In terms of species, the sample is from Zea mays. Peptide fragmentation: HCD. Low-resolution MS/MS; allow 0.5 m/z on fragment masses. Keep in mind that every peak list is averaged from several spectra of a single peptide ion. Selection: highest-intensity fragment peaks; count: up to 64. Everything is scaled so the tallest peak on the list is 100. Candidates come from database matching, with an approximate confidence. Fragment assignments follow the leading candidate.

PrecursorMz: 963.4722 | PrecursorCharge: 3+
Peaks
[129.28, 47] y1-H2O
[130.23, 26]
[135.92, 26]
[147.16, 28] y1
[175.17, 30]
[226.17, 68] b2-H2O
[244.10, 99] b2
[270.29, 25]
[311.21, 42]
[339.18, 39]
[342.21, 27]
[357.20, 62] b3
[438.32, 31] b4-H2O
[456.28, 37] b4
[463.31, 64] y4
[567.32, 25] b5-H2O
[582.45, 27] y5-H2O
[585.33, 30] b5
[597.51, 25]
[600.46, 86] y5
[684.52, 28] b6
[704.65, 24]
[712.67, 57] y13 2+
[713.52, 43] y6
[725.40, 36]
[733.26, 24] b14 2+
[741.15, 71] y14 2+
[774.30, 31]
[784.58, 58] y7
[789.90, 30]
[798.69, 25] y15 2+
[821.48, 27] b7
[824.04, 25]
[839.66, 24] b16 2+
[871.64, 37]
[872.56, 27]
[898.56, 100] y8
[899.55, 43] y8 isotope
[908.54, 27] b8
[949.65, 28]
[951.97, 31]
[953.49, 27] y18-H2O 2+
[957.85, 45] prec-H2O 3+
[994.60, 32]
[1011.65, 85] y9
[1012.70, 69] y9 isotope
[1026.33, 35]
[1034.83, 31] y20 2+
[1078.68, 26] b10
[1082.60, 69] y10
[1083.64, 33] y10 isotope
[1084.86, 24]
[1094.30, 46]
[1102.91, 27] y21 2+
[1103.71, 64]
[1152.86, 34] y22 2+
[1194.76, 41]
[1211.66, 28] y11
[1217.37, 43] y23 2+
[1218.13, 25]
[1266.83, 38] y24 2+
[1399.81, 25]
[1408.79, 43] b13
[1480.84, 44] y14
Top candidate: ENIVEVHSGINTDGPDEALNALHTQSK
ID confidence: very strong
Next best: -
Modified residues: none; Chemical formula: C121H194N36O46; Bond coverage: 20 of 26; Order taken from the database: E1-N2, G9-I10, N11-T12, P15-D16, T24-S26